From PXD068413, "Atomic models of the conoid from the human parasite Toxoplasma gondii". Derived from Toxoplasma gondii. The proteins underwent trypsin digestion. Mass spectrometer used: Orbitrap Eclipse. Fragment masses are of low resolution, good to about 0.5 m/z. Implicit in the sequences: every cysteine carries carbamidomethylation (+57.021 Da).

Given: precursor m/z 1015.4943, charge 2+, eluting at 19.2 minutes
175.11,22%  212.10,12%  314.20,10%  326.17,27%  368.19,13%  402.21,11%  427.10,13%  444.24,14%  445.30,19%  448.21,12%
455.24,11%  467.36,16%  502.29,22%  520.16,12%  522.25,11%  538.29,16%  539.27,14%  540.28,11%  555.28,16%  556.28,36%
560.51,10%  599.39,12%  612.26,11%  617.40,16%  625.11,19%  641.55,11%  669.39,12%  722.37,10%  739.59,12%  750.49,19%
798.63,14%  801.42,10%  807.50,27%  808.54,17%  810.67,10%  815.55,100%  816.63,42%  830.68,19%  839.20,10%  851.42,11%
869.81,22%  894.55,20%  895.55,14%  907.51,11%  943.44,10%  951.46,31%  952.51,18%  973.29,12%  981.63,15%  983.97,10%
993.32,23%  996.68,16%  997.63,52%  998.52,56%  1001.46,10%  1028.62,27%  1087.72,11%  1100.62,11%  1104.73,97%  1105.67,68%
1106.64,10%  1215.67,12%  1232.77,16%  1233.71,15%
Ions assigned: y1 (175.11), y3 (402.21), y6 (750.49), y7 (807.50), y8 (894.55), y10 (1104.73), y11 (1232.77), y18(2+) (951.46), y11-NH3 (1215.67), a7 (555.28), a8 (669.39), y7 M+1 (808.54), y8 M+1 (895.55), y10 M+1 (1105.67), y11 M+1 (1233.71)
Rank 1: AGGDAPNNTQPLSGPNHVQR
Reliability: fairly confident, 90%
Modifications: none
Chemical formula: C83H132N30O30
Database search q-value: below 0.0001
Source protein: AP2 domain transcription factor AP2X-4 (AP2X4, S8GEQ8)
Taxon: Toxoplasma gondii
Measured neutral mass: 2028.974 Da
Stretches of unproven order: A1-G2, G3-T9, P11-L12, P15-H17, V18-Q19